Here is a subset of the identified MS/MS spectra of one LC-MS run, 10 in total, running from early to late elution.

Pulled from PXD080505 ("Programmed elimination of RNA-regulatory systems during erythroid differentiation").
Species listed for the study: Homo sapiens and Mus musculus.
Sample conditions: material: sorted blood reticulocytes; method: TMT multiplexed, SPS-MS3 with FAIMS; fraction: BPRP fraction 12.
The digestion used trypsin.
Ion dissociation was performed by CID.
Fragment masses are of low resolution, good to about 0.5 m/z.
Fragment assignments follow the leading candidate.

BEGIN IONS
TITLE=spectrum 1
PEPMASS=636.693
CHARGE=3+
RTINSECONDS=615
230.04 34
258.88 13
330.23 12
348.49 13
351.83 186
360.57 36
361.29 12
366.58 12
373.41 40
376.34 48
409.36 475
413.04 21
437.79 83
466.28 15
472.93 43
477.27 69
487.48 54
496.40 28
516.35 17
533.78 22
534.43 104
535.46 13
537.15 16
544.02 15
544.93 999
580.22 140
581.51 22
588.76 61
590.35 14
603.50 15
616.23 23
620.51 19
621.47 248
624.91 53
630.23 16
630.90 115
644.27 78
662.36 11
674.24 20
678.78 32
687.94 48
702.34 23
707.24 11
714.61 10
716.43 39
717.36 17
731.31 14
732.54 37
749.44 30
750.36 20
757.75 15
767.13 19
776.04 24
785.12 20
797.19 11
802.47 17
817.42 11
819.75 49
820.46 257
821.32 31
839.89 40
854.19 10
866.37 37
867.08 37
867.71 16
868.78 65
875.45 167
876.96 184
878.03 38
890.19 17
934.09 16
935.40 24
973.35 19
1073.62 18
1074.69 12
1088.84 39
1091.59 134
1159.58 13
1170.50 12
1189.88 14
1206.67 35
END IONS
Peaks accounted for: 376.34 (y(1)) | 477.27 (y(2)) | 534.43 (y(3)) | 621.47 (y(4)) | 749.44 (y(5)) | 820.46 (y(6)) | 935.40 (y(7)) | 1091.59 (y(9)) | 1206.67 (y(10)) | 702.34 (b(2)) | 351.83 (b(2)^2+) | 409.36 (b(3)^2+) | 437.79 (b(4)^2+) | 487.48 (b(5)^2+) | 1088.84 (b(6)) | 544.93 (b(6)^2+) | 580.22 (b(7)^2+) | 687.94 (b(9)^2+) | 716.43 (b(10)^2+) | 732.54 (y(5)-NH3) | 630.90 (p-H2O^3+) | 535.46 (y(3) iso1) | 821.32 (y(6) iso1)
Likeliest peptide: (+229.16)-K(+229.16)DDGVDAQSGTK(+229.16) (confidence 99%)
Mods: a TMT 6/10/11-plex tag on the N-terminus, a TMT 6/10/11-plex tag on K1 and a TMT 6/10/11-plex tag on K12; Elemental formula: C72[13C]12H141N18[15N]3O28; Bonds covered: 10 of 11

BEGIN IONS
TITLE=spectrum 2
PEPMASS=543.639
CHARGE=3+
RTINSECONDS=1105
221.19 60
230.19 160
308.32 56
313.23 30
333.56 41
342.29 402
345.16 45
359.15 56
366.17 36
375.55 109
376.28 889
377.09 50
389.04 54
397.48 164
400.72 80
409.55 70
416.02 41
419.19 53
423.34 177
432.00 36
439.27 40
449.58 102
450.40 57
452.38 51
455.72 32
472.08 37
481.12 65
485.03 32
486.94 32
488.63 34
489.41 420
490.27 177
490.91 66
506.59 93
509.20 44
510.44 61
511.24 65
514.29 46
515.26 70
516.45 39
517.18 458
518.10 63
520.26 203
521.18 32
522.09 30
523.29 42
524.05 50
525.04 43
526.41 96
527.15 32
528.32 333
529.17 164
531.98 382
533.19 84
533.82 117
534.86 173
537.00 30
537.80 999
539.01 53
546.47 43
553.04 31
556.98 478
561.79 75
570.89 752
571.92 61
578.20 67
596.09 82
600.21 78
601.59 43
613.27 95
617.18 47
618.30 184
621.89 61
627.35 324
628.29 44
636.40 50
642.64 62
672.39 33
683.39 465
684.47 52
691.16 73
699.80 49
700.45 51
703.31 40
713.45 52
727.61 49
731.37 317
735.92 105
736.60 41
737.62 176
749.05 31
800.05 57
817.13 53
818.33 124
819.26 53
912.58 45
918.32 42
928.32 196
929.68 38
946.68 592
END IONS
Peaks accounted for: 376.28 (y(1)) | 489.41 (y(2)) | 546.47 (y(3)) | 683.39 (y(4)) | 342.29 (y(4)^2+) | 449.58 (y(6)^2+) | 506.59 (y(7)^2+) | 556.98 (y(8)^2+) | 345.16 (b(1)) | 517.18 (b(3)) | 618.30 (b(4)) | 731.37 (b(5)) | 818.33 (b(6)) | 570.89 (b(9)^2+) | 627.35 (b(10)^2+) | 528.32 (y(3)-H2O) | 537.80 (p-H2O^3+) | 377.09 (y(1) iso1) | 490.27 (y(2) iso1) | 518.10 (b(3) iso1) | 684.47 (y(4) iso1) | 819.26 (b(6) iso1)
Likeliest peptide: (+229.16)-DGDTLSQHGIK(+229.16) (confidence 99%)
Mods: a TMT 6/10/11-plex tag on the N-terminus and a TMT 6/10/11-plex tag on K11; Elemental formula: C64[13C]8H119N17[15N]2O23; Bonds covered: 9 of 10

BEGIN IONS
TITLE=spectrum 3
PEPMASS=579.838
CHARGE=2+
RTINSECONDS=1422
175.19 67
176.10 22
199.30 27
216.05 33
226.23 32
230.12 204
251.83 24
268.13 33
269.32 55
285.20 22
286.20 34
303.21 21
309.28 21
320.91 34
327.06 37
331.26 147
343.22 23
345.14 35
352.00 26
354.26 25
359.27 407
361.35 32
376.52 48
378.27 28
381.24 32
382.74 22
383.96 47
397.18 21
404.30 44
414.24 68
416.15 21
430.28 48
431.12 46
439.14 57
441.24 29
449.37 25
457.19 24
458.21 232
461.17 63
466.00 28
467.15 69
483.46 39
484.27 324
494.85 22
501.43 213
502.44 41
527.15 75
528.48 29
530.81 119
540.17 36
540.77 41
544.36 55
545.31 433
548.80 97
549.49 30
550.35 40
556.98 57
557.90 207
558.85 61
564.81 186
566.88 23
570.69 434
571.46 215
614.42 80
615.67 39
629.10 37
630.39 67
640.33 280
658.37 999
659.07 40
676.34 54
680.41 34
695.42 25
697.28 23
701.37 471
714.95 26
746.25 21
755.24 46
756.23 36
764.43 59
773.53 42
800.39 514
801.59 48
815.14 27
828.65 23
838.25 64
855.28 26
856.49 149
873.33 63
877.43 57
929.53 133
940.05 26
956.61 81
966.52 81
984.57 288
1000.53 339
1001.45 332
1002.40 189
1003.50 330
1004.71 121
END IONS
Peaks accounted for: 175.19 (y(1)) | 303.21 (y(2)) | 404.30 (y(3)) | 501.43 (y(4)) | 614.42 (y(5)) | 701.37 (y(6)) | 800.39 (y(7)) | 359.27 (b(1)) | 458.21 (b(2)) | 545.31 (b(3)) | 658.37 (b(4)) | 856.49 (b(6)) | 984.57 (b(7)) | 285.20 (y(2)-H2O) | 484.27 (y(4)-NH3) | 640.33 (b(4)-H2O) | 966.52 (b(7)-H2O) | 331.26 (a(1)) | 430.28 (a(2)) | 570.69 (p-H2O^2+) | 502.44 (y(4) iso1) | 801.59 (y(7) iso1)
Likeliest peptide: (+229.16)-EVSLPTQR (confidence 99%)
Mods: a TMT 6/10/11-plex tag on the N-terminus; Elemental formula: C47[13C]4H88N13[15N]O16; Bonds covered: 7 of 7

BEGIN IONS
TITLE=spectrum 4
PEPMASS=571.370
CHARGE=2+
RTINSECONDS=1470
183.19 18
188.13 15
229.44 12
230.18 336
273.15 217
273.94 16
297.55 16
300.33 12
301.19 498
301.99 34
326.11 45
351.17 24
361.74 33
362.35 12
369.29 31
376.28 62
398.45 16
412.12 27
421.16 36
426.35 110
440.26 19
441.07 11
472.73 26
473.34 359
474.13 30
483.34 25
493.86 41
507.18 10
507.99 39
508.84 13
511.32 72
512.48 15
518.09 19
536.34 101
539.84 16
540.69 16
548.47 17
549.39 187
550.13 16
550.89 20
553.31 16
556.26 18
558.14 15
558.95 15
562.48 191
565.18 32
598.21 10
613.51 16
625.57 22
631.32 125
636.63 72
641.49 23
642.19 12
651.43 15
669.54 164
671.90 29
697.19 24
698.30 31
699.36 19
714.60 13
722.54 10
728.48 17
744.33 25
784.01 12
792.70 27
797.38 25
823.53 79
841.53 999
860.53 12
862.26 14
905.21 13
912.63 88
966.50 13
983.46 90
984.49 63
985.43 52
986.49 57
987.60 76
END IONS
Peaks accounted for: 376.28 (y(1)) | 473.34 (y(2)) | 631.32 (y(4)) | 841.53 (y(6)) | 301.19 (b(1)) | 511.32 (b(3)) | 669.54 (b(5)) | 823.53 (y(6)-H2O) | 273.15 (a(1)) | 483.34 (a(3)) | 641.49 (a(5)) | 562.48 (p-H2O^2+) | 512.48 (b(3) iso1)
Likeliest peptide: (+229.16)-APLGTPK(+229.16) (confidence 90%)
Mods: a TMT 6/10/11-plex tag on the N-terminus and a TMT 6/10/11-plex tag on K7; Elemental formula: C47[13C]8H94N10[15N]2O13; Bonds covered: 4 of 6

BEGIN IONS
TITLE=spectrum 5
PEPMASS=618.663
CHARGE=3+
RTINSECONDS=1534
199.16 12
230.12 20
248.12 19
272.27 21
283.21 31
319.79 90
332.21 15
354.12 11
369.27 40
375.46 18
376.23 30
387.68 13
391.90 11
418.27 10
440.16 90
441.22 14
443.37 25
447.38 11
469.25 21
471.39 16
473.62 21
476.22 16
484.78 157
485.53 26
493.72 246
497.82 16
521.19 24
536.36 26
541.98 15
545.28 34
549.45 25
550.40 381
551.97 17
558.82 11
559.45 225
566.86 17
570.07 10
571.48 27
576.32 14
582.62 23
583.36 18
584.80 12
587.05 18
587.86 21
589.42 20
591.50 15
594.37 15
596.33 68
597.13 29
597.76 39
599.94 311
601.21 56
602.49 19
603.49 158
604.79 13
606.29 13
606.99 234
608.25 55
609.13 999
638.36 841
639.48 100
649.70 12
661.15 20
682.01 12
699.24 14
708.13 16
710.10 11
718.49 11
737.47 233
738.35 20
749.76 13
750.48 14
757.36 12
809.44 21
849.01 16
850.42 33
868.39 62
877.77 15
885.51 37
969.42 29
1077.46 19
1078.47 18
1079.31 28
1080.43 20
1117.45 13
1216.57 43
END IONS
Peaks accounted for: 272.27 (y(2)) | 440.16 (y(4)) | 638.36 (y(6)) | 319.79 (y(6)^2+) | 737.47 (y(7)) | 369.27 (y(7)^2+) | 969.42 (y(9)) | 549.45 (y(10)^2+) | 603.49 (b(4)) | 885.51 (b(7)) | 493.72 (b(8)^2+) | 559.45 (b(9)^2+) | 1216.57 (b(10)) | 609.13 (b(10)^2+) | 850.42 (y(8)-H2O) | 484.78 (b(8)-H2O^2+) | 550.40 (b(9)-H2O^2+) | 599.94 (b(10)-H2O^2+) | 441.22 (y(4) iso1) | 639.48 (y(6) iso1) | 738.35 (y(7) iso1)
Likeliest peptide: (+229.16)-STGQPGQTMVPTPAPR (confidence 99%)
Mods: a TMT 6/10/11-plex tag on the N-terminus; Elemental formula: C76[13C]4H133N22[15N]O25S; Bonds covered: 8 of 15

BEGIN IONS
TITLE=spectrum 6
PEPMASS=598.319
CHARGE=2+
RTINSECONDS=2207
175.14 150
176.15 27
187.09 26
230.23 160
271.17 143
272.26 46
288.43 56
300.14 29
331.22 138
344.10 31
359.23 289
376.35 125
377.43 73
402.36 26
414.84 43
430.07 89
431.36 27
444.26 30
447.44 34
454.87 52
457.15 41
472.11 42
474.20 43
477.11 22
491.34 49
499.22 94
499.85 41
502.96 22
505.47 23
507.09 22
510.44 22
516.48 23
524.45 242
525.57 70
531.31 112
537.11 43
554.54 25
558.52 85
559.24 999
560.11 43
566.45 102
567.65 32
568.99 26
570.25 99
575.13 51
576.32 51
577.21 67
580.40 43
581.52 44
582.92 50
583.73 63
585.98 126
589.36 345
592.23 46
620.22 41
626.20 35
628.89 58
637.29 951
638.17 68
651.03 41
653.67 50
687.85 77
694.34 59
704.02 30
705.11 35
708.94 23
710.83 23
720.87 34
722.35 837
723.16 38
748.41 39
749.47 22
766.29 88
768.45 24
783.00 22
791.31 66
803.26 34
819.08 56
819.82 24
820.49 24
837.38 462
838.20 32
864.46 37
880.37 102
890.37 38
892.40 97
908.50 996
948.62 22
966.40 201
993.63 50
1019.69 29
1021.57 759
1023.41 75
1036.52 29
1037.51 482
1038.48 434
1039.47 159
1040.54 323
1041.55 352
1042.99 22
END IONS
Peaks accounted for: 175.14 (y(1)) | 474.20 (y(3)) | 637.29 (y(4)) | 766.29 (y(5)) | 837.38 (y(6)) | 359.23 (b(1)) | 559.24 (b(3)) | 722.35 (b(4)) | 908.50 (b(5)) | 1021.57 (b(6)) | 271.17 (y(2)-NH3) | 748.41 (y(5)-H2O) | 890.37 (b(5)-H2O) | 331.22 (a(1)) | 531.31 (a(3)) | 589.36 (p-H2O^2+) | 560.11 (b(3) iso1) | 638.17 (y(4) iso1) | 723.16 (b(4) iso1) | 838.20 (y(6) iso1)
Likeliest peptide: (+229.16)-EAEYWLR (confidence 90%) or (+229.16)-EAEYWIR (confidence 10%)
Leucine and isoleucine cannot be told apart here.
Mods: a TMT 6/10/11-plex tag on the N-terminus; Elemental formula: C53[13C]4H83N12[15N]O15; Bonds covered: 6 of 6

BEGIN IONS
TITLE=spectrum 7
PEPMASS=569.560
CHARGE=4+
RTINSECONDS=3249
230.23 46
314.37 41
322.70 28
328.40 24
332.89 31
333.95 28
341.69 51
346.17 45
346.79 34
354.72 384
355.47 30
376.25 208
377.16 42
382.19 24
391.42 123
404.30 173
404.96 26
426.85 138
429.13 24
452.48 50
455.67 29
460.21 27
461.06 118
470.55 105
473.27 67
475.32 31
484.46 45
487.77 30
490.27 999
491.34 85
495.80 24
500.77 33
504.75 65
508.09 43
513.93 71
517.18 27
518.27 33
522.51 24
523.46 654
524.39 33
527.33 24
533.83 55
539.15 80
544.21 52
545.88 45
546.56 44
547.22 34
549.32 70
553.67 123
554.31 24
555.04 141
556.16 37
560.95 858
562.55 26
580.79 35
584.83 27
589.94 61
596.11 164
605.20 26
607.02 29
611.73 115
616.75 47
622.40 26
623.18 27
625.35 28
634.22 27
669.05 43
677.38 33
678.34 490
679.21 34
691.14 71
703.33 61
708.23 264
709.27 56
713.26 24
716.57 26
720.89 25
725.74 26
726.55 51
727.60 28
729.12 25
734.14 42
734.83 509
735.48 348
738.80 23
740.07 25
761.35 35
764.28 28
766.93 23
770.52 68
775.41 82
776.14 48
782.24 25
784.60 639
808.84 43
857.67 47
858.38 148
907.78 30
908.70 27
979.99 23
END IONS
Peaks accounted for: 376.25 (y(1)) | 490.27 (y(2)) | 560.95 (y(3)) | 708.23 (y(4)) | 354.72 (y(4)^2+) | 404.30 (y(5)^2+) | 391.42 (b(5)^2+) | 426.85 (b(6)^2+) | 470.55 (b(7)^2+) | 678.34 (b(11)^2+) | 734.83 (b(12)^2+) | 784.60 (b(13)^2+) | 858.38 (b(14)^2+) | 611.73 (b(10)-H2O^2+) | 775.41 (b(13)-H2O^2+) | 461.06 (y(6)^2+ or b(7)-H2O^2+) | 377.16 (y(1) iso1) | 491.34 (y(2) iso1) | 709.27 (y(4) iso1)
Likeliest peptide: (+229.16)-HSPMVASSTLDIVM(+15.99)ANK(+229.16) (confidence 99%)
Mods: a TMT 6/10/11-plex tag on the N-terminus, oxidation on M14 and a TMT 6/10/11-plex tag on K17; Elemental formula: C92[13C]8H169N23[15N]2O30S2; Bonds covered: 9 of 16

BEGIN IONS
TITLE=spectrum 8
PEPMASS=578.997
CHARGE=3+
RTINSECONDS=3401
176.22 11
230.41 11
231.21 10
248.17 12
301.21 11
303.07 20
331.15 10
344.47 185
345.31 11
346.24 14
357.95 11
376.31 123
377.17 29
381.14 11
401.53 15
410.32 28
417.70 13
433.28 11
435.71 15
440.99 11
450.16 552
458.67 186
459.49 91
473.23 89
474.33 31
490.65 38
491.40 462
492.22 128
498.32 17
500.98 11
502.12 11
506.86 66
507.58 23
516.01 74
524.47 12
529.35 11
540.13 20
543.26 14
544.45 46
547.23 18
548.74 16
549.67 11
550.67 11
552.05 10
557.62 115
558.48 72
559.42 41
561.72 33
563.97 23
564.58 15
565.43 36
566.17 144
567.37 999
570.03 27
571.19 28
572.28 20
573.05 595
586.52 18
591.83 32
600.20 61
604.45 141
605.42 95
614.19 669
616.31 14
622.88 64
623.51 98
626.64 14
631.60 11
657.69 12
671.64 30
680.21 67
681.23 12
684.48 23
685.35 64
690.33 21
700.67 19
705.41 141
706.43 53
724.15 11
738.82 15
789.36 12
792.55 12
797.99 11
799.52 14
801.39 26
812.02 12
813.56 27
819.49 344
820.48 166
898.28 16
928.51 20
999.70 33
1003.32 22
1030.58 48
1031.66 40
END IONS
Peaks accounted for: 376.31 (y(1)) | 491.40 (y(2)) | 604.45 (y(3)) | 566.17 (b(9)^2+) | 622.88 (b(10)^2+) | 557.62 (b(9)-H2O^2+) | 614.19 (b(10)-H2O^2+) | 458.67 (y(6)^2+ or b(7)^2+) | 473.23 (y(2)-H2O or a(3)) | 705.41 (y(4) or b(5)) | 819.49 (y(5) or b(6)) | 573.05 (p-H2O^3+) | 377.17 (y(1) iso1) | 492.22 (y(2) iso1)
Likeliest peptide: (+229.16)-LGTGFNPNTLDK(+229.16) (confidence 99%)
Mods: a TMT 6/10/11-plex tag on the N-terminus and a TMT 6/10/11-plex tag on K12; Elemental formula: C72[13C]8H129N17[15N]2O23; Bonds covered: 3 of 11

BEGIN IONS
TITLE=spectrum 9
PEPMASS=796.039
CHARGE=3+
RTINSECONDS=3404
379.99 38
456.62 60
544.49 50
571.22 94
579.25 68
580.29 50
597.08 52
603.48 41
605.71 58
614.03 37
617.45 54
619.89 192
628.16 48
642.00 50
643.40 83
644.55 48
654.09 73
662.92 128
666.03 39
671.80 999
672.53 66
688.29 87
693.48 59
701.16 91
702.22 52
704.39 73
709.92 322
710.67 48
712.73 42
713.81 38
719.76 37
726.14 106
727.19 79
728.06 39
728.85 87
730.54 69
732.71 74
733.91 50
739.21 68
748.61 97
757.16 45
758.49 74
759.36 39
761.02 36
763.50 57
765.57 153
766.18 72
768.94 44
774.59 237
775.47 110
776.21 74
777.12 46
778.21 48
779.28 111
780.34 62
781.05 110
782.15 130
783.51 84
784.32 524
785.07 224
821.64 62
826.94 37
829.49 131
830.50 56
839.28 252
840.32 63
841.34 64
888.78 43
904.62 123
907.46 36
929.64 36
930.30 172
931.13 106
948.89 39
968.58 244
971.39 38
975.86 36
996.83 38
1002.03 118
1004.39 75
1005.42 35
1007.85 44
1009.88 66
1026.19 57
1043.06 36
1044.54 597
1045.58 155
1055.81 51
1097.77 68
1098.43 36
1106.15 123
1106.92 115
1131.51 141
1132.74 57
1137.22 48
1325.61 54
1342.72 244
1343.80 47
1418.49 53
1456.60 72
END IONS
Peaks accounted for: 579.25 (y(4)) | 726.14 (y(5)) | 839.28 (y(6)) | 968.58 (y(7)) | 1131.51 (y(8)) | 1342.72 (y(10)) | 671.80 (y(10)^2+) | 1456.60 (y(11)) | 728.85 (y(11)^2+) | 779.28 (y(12)^2+) | 643.40 (b(4)) | 758.49 (b(5)) | 829.49 (b(6)) | 930.30 (b(7)) | 1044.54 (b(8)) | 571.22 (b(9)^2+) | 709.92 (b(11)^2+) | 774.59 (b(12)^2+) | 904.62 (b(14)^2+) | 662.92 (y(10)-H2O^2+) | 765.57 (b(12)-H2O^2+) | 759.36 (b(5) iso1) | 830.50 (b(6) iso1) | 840.32 (y(6) iso1) | 931.13 (b(7) iso1) | 1045.58 (b(8) iso1) | 1343.80 (y(10) iso1)
Likeliest peptide: (+229.16)-AQDVDATNPNYEIM(+15.99)C(+57.02)MIR (confidence 98%)
Mods: a TMT 6/10/11-plex tag on the N-terminus, oxidation on M14 and carbamidomethylation on C15; Elemental formula: C96[13C]4H161N26[15N]O34S3; Bonds covered: 11 of 17

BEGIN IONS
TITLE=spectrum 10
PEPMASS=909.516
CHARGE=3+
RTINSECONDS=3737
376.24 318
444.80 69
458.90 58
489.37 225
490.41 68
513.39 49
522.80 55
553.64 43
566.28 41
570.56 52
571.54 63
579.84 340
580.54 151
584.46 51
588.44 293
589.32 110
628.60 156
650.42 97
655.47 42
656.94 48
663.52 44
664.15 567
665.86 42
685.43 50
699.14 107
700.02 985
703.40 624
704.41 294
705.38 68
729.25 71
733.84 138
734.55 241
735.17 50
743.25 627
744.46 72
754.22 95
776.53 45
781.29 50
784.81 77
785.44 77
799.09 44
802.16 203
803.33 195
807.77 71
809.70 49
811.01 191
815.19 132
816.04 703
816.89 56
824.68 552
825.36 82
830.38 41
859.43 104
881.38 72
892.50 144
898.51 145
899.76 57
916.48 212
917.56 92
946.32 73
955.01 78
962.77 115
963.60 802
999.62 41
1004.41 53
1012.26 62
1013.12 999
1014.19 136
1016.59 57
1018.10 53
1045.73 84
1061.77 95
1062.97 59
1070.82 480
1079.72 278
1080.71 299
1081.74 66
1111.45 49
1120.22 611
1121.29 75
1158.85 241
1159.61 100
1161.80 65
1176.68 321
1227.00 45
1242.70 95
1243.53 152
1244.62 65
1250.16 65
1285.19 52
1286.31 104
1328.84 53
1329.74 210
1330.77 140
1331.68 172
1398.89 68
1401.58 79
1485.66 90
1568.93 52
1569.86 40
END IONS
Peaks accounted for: 376.24 (y(1)) | 489.37 (y(2)) | 588.44 (y(3)) | 703.40 (y(4)) | 1079.72 (y(7)) | 1242.70 (y(8)) | 1329.74 (y(9)) | 1568.93 (y(12)) | 784.81 (y(12)^2+) | 1070.82 (y(17)^2+) | 522.80 (b(5)^2+) | 1158.85 (b(6)) | 579.84 (b(6)^2+) | 628.60 (b(7)^2+) | 664.15 (b(8)^2+) | 743.25 (b(10)^2+) | 824.68 (b(11)^2+) | 685.43 (y(4)-H2O) | 733.84 (b(10)-H2O^2+) | 898.51 (b(4)-H2O or y(6)-H2O) | 916.48 (y(6) or b(4)) | 490.41 (y(2) iso1) | 589.32 (y(3) iso1) | 704.41 (y(4) iso1) | 1330.77 (y(9) iso1) | 1569.86 (y(12) iso1)
Likeliest peptide: (+229.16)-K(+229.16)LSEQNPAASYYNVDVLK(+229.16) (confidence 99%)
Mods: a TMT 6/10/11-plex tag on the N-terminus, a TMT 6/10/11-plex tag on K1 and a TMT 6/10/11-plex tag on K18; Elemental formula: C115[13C]12H203N26[15N]3O36; Bonds covered: 12 of 17